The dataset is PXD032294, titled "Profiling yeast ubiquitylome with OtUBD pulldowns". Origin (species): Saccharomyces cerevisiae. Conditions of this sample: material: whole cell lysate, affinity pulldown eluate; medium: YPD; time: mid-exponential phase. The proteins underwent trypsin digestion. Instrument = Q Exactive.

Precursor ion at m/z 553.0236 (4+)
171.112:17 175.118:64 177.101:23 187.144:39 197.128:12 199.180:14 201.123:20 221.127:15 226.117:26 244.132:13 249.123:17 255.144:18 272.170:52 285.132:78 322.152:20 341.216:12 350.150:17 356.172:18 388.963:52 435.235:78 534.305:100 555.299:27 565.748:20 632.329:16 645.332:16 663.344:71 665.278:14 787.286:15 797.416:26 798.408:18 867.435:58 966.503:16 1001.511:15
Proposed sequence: FHASDNDKNTIVGFEVYPR
Estimated confidence: 99%
Mods: none; Precursor error: +2.4 ppm; Intensity explained: 59%; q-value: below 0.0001; Protein match: Transmembrane 9 superfamily member 3 (TMN3, P40071); Protein positions: 203-221; Taxon: Saccharomyces cerevisiae; Precursor neutral mass: 2208.065 Da; Order taken from the database: F1-H2, S4-D7, K8-T10, G13-F14
Ions assigned:
175.118	y1
255.144	y2-NH3
272.170	y2
285.132	b2
356.172	b3
435.235	y3
534.305	y4
565.748	b10++
645.332	y5-H2O
663.344	y5
787.286	b7
867.435	y7
966.503	y8